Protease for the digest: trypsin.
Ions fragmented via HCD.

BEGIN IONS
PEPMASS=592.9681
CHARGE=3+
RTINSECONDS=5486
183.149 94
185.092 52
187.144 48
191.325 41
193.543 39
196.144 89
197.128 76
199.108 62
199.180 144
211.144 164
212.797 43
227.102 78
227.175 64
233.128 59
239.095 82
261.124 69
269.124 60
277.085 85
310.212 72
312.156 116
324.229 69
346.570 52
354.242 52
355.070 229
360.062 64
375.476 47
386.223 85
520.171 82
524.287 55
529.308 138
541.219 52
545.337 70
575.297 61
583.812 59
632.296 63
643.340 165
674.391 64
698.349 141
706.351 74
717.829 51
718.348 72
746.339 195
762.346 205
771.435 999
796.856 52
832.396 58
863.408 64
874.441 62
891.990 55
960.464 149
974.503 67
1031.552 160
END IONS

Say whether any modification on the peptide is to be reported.
Yes. Modification list: oxidation on M3.

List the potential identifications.
ILM(ox)EENPYPELERK
Assignment confidence: 99%

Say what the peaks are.
771.435 y6 | 746.339 b6 | 1031.552 y8 | 199.180 a2 | 386.223 y6^2 | 520.171 int M(ox)EEN | 718.348 a6 | 310.212 b3-CH4SO | 545.337 y4 | 227.175 b2 | 632.296 b5 | 832.396 y13^2